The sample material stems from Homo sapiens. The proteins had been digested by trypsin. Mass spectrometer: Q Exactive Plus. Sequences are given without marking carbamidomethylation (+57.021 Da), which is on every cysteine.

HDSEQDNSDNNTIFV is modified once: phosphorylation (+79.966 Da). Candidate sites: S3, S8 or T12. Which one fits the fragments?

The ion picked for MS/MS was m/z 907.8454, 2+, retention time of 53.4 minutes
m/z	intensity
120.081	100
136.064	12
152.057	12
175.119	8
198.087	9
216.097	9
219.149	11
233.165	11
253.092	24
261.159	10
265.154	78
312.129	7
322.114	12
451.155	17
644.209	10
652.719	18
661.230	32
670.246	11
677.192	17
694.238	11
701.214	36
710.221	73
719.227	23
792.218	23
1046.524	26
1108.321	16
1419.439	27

The location is S3: HDS[+79.9663]EQDNSDNNTIFV. Evidence: b5 at 677.192 and b6 at 792.218. Fits S3. Does not fit S8. There is a fit between b5 at 677.192, b6 at 792.218 and b9 at 1108.321 and S3, and none between b5 at 677.192, b6 at 792.218 and b9 at 1108.321 and T12.

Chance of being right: 0.99
Peak identities: 120.081 = immonium F, 198.087 = internal-NT-H2O, 216.097 = internal-NT, 233.165 = internal-IF-CO, 253.092 = b2, 261.159 = internal-IF, 265.154 = y2, 322.114 = b3-H3PO4, 451.155 = b4-H3PO4, 670.246 = b12-H3PO4++, 677.192 = b5, 694.238 = b6-H3PO4, 710.221 = b12-H2O++, 719.227 = b12++, 792.218 = b6, 1108.321 = b9, 1419.439 = b12-H2O